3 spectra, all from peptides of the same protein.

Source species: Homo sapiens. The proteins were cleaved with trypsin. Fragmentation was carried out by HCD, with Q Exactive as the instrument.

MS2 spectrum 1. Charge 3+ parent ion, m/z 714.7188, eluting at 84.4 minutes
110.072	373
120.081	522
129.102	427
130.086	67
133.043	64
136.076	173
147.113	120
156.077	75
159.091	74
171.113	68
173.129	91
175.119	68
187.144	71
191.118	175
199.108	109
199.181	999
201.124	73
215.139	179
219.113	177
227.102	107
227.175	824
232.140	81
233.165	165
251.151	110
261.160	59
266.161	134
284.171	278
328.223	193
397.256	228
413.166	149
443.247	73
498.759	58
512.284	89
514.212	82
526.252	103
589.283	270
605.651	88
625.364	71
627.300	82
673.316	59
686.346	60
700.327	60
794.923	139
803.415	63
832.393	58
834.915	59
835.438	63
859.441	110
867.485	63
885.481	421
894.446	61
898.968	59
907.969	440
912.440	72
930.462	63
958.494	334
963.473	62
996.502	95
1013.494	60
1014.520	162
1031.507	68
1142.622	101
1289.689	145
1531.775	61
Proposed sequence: ILTPEGEIFKEPYLDIHK (confidence 99%)
Annotated peaks: {"immonium H": 110.07, "immonium F": 120.08, "y1-H2O+": 129.10, "y1-NH3+": 130.09, "immonium Y": 136.08, "y1+": 147.11, "internal TP-CO": 171.11, "internal LT-CO": 187.14, "internal TP": 199.11, "a2+": 199.18, "internal LT": 215.14, "internal PE": 227.10, "b2+": 227.18, "internal IF-CO": 233.17, "internal IH": 251.15, "internal IF": 261.16, "y2-H2O+": 266.16, "y2+": 284.17, "b3+": 328.22, "y3+": 397.26, "internal PEGE": 413.17, "y7++": 443.25, "y8-H2O++": 498.76, "y4+": 512.28, "internal PEGEI": 526.25, "y15+++": 605.65, "y5+": 625.36, "internal PEGEIF": 673.32, "y13++": 794.92, "y14++": 859.44, "y7+": 885.48, "y15-H2O++": 898.97, "y15++": 907.97, "y16++": 958.49, "y8+": 1014.52, "y9+": 1142.62, "y10+": 1289.69}

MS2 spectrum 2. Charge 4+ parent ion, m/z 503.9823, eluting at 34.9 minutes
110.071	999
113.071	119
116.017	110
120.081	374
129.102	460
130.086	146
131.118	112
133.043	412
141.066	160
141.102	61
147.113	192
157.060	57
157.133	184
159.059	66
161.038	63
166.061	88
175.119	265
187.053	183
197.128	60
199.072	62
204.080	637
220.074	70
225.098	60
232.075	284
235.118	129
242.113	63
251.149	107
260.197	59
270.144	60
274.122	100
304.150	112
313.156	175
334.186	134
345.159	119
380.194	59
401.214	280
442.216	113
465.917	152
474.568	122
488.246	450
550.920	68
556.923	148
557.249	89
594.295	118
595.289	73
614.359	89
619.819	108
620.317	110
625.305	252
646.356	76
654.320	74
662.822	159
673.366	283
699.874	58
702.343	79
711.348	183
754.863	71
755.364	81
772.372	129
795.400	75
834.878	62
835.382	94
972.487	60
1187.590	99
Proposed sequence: C(cam)ALC(cam)SPHSQSLFHSPER (confidence 99%)
Annotated peaks: {"immonium H": 110.07, "immonium F": 120.08, "a1+": 133.04, "y1+": 175.12, "a2+": 204.08, "internal HS": 225.10, "b2+": 232.08, "internal PH": 235.12, "internal LC(cam)": 274.12, "y5-H2O++": 304.15, "y5++": 313.16, "b3+": 345.16, "y3+": 401.21, "y11+++": 442.22, "y12+++": 474.57, "y4+": 488.25, "y14+++": 556.92, "y10++": 594.30, "y5+": 625.31, "y11++": 662.82, "y12-H2O++": 702.34, "y12++": 711.35, "y13++": 754.86, "y13++ iso1": 755.36, "y6+": 772.37, "y14++": 834.88, "y14++ iso1": 835.38, "y8+": 972.49}

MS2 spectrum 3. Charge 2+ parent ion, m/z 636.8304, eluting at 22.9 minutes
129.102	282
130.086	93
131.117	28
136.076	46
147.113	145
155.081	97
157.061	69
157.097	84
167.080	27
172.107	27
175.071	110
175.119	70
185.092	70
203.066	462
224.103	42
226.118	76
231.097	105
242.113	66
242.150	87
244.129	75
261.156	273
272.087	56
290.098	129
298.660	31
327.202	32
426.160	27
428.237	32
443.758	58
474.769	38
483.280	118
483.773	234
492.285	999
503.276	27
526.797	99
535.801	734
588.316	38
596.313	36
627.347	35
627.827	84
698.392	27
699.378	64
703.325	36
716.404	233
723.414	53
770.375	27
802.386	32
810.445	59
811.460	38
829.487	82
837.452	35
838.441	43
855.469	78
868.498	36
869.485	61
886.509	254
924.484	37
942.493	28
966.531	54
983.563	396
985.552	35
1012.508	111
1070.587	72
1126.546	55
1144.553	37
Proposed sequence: SDSPGLGRLENK (confidence 99%)
Annotated peaks: {"y1-H2O+": 129.10, "y1-NH3+": 130.09, "y1+": 147.11, "internal PG": 155.08, "internal SP-CO": 157.10, "internal SP-H2O": 167.08, "a2+": 175.07, "internal SP": 185.09, "b2+": 203.07, "internal SPG-H2O": 224.10, "internal SPG": 242.11, "y2-NH3+": 244.13, "y2+": 261.16, "b3-H2O+": 272.09, "b3+": 290.10, "b5-H2O+": 426.16, "y8++": 443.76, "y9-H2O++": 483.28, "y9-NH3++": 483.77, "y9++": 492.29, "y4+": 503.28, "y10-H2O++": 526.80, "y10++": 535.80, "parent-H2O++": 627.83, "y6-H2O+": 698.39, "y6-NH3+": 699.38, "y6+": 716.40, "b8+": 770.38, "y7+": 829.49, "y8-H2O+": 868.50, "y8-NH3+": 869.49, "y8+": 886.51, "y9-NH3+": 966.53, "y9+": 983.56, "b10+": 1012.51, "y10+": 1070.59, "b11+": 1126.55}

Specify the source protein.
Hedgehog-interacting protein (HHIP, Q96QV1).

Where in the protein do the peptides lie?
SDSPGLGRLENK (82-93), CALCSPHSQSLFHSPER (112-128), ILTPEGEIFKEPYLDIHK (253-270).

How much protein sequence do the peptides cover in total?
Together they cover 47 out of 700 residues (7%).